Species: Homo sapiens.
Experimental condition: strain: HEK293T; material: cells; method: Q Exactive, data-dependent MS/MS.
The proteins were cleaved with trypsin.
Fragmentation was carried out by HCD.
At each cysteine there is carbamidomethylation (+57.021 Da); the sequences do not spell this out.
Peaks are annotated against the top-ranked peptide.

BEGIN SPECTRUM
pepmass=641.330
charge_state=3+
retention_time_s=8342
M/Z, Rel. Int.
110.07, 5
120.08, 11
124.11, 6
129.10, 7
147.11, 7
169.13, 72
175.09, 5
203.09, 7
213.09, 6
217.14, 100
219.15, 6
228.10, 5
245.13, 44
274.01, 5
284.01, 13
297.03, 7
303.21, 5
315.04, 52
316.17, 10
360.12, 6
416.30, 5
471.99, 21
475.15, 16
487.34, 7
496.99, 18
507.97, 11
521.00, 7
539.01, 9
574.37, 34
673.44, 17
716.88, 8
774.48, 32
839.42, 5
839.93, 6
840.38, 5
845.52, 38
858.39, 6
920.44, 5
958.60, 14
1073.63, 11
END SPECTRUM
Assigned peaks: 147.11: y1 +K, 303.21: y2 +R, 416.30: y3 +L, 487.34: y4 +A, 574.37: y5 +S, 673.44: y6 +V, 774.48: y7 +T, 845.52: y8 +A, 958.60: y9 +L, 1073.63: y10 +D, 716.88: y13 2+ +PDM[Oxidation], 839.42: y16 2+ +ASS, 245.13: b2 +IM, 316.17: b3 +A, 129.10: y1-H2O, 217.14: a2, 175.09: internal MA-CO, 203.09: internal MA, 213.09: internal PD, 360.12: internal PDM[Oxidation], 475.15: internal PDM[Oxidation]D, 839.93: y16 2+ isotope
Potential peptides:
1) IMASSPDM[Oxidation]DLATVSALRK - 99%
Formula: C80H140N22O28S2 | Calculated monoisotopic mass: 1920.9649 Da | Explained intensity: 60% | Bonds covered: 13 of 17 | Source protein: Pyrroline-5-carboxylate reductase 1, mitochondrial (PYCR1, P32322) | Residues: 30-47